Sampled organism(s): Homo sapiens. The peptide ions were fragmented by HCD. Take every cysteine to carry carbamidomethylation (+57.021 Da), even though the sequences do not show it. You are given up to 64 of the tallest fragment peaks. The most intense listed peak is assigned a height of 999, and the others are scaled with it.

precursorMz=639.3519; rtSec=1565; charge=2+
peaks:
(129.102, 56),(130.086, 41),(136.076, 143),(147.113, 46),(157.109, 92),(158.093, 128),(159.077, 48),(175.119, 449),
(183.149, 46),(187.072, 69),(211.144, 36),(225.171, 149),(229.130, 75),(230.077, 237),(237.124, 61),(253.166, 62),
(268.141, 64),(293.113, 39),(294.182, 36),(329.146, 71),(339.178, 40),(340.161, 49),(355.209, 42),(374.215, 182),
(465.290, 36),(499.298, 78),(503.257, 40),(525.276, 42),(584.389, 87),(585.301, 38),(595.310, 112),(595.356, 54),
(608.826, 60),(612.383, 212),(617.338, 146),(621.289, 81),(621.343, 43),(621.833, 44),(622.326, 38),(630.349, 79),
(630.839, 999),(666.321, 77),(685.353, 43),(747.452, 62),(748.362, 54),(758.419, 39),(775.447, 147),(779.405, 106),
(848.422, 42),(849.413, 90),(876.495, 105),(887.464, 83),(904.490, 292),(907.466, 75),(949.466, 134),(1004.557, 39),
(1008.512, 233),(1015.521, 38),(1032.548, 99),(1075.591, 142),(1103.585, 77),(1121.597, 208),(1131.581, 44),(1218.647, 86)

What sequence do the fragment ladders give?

At charge 2+, a precursor m/z of 639.3519 gives a neutral mass of 1276.689 Da.

y-ion series, C-terminus onward, starting at 19.018 (water plus a proton):
y1 175.119: +156.101 = R
y3 374.215: +199.096 = a gap (could be A + Q, in either order)
y4 503.257: +129.042 = E
y5 666.321: +163.064 = Y
y6 779.405: +113.084 = L/I
y7 907.466: +128.061 = Q
y8 1008.512: +101.046 = T
y9 1121.597: +113.085 = L/I
From the final y ion to the whole peptide (MH+): 156.10 = R

b fragments, read from the N-terminus, starting with one proton (1.007):
b? 499.298: +498.291 = a gap, left open
b? 612.383: +113.085 = L/I
b? 775.447: +163.064 = Y
b? 904.490: +129.043 = E
b? 1032.548: +128.058 = Q
b? 1103.585: +71.037 = A
The whole peptide (MH+ - H2O) lies 156.10 above the last b ion, matching R

RLTQLYEQAR is the matched peptide, and its calculated mass is 1276.689 Da. These steps cannot tell L from I.

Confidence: very high, 99%
Peaks accounted for: 136.076 = immonium Y | 157.109 = y1-H2O | 158.093 = y1-NH3 | 175.119 = y1 | 229.130 = y2-NH3 | 253.166 = b2-NH3 | 293.113 = int YE | 329.146 = int EQA | 374.215 = y3 | 499.298 = b4 | 503.257 = y4 | 584.389 = a5 | 595.356 = b5-NH3 | 612.383 = b5 | 630.349 = precursor-H2O²⁺ | 630.839 = precursor-NH3²⁺ | 666.321 = y5 | 747.452 = a6 | 758.419 = b6-NH3 | 775.447 = b6 | 779.405 = y6 | 876.495 = a7 | 887.464 = b7-NH3 | 904.490 = b7 | 907.466 = y7 | 1004.557 = a8 | 1008.512 = y8 | 1015.521 = b8-NH3 | 1032.548 = b8 | 1075.591 = a9 | 1103.585 = b9 | 1121.597 = y9